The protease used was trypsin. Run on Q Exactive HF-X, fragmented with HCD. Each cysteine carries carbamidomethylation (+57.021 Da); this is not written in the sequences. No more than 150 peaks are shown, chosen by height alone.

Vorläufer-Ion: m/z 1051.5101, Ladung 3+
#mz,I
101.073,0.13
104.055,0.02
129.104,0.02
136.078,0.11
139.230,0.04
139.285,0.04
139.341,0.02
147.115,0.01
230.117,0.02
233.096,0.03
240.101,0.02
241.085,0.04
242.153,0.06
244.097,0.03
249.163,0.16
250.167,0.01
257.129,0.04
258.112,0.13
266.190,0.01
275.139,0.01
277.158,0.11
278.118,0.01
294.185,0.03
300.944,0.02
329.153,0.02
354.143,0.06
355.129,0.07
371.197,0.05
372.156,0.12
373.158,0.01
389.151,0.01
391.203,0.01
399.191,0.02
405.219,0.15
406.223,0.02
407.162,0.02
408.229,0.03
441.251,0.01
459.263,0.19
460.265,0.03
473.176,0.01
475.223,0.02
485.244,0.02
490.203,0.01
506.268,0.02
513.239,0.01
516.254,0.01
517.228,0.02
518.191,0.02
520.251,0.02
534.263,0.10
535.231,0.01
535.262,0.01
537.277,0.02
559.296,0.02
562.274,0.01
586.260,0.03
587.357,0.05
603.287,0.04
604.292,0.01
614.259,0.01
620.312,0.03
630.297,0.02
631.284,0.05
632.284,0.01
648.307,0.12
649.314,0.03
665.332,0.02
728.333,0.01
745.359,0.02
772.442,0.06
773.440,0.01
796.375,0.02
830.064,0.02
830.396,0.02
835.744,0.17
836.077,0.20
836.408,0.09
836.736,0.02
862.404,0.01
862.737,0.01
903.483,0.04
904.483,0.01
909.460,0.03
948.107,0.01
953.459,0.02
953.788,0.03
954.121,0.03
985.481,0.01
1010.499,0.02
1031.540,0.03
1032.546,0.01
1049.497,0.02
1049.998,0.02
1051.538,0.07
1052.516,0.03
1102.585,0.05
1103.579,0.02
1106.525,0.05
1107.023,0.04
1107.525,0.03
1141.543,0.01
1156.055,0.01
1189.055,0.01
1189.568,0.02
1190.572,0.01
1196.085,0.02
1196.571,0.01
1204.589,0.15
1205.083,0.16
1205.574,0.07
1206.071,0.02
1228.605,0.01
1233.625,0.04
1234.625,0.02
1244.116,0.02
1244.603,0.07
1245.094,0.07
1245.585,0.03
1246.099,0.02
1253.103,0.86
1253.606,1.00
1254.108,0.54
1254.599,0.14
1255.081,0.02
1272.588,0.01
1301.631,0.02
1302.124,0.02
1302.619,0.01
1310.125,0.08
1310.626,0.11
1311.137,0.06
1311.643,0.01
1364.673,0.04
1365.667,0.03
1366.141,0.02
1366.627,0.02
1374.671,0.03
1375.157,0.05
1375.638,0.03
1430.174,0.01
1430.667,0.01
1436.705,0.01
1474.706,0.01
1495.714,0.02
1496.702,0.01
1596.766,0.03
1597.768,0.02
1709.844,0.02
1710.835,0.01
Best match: YLQENPPVNEQMLTMMMAQMGQKPSQK
Confidence in the match: 0.99
Mods: none
Chemical formula: C133H218N36O42S5
Bond coverage: 20 of 26
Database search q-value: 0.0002
Measured neutral mass: 3151.508 Da
Residues the ladder does not order: Y1-L2, E10-M12, G21-Q22, P24-Q26
Identified fragments:
* 147.12 = y1
* 459.26 = y4
* 587.36 = y5
* 294.19 = y5²⁺
* 772.44 = y7
* 903.48 = y8
* 1031.54 = y9
* 1102.59 = y10
* 1233.63 = y11
* 1364.67 = y12
* 1495.71 = y13
* 1596.77 = y14
* 1709.84 = y15
* 1049.50 = y18²⁺
* 1106.53 = y19²⁺
* 1156.06 = y20²⁺
* 1204.59 = y21²⁺
* 1253.10 = y22²⁺
* 1310.13 = y23²⁺
* 1374.67 = y24²⁺
* 277.16 = b2
* 405.22 = b3
* 534.26 = b4
* 648.31 = b5
* 745.36 = b6
* 129.10 = y1-H2O
* 441.25 = y4-H2O
* 1196.09 = y21-NH3²⁺
* 1244.12 = y22-H2O²⁺
* 1244.60 = y22-NH3²⁺
* 1301.63 = y23-NH3²⁺
* 1366.14 = y24-NH3²⁺
* 1430.17 = y25-NH3²⁺
* 516.25 = b4-H2O
* 630.30 = b5-H2O
* 631.28 = b5-NH3
* 728.33 = b6-NH3
* 249.16 = a2
* 506.27 = a4
* 620.31 = a5
* 230.12 = internal QE-CO
* 240.10 = internal QE-H2O
* 242.15 = internal LQ
* 244.10 = internal EN
* 258.11 = internal QE
* 354.14 = internal QEN-H2O
* 371.20 = internal LQE
* 372.16 = internal QEN
* 389.15 = internal EQM
* 408.23 = internal NPPV
* 485.24 = internal LQEN
* 537.28 = internal PPVNE
* 665.33 = internal PPVNEQ
* 101.07 = immonium Q
* 104.06 = immonium M
* 136.08 = immonium Y
* 250.17 = a2 13C
* 373.16 = internal QEN 13C
* 406.22 = b3 13C
* 460.27 = y4 13C
* 535.26 = b4 13C
* 632.28 = b5-NH3 13C
* 649.31 = b5 13C
* 773.44 = y7 13C
* 904.48 = y8 13C
* 1032.55 = y9 13C
* 1050.00 = y18²⁺ 13C
* 1103.58 = y10 13C
* 1107.02 = y19²⁺ 13C
* 1107.53 = y19²⁺ 13C2
* 1205.08 = y21²⁺ 13C
* 1205.57 = y21²⁺ 13C2
* 1206.07 = y21²⁺ 13C3
* 1234.63 = y11 13C
* 1245.09 = y22-NH3²⁺ 13C
* 1245.59 = y22-NH3²⁺ 13C2
* 1253.61 = y22²⁺ 13C
* 1254.11 = y22²⁺ 13C2
* 1302.12 = y23-NH3²⁺ 13C
* 1302.62 = y23-NH3²⁺ 13C2
* 1310.63 = y23²⁺ 13C
* 1311.14 = y23²⁺ 13C2
* 1311.64 = y23²⁺ 13C3
* 1365.67 = y12 13C
* 1430.67 = y25-NH3²⁺ 13C
* 1597.77 = y14 13C
* 1710.84 = y15 13C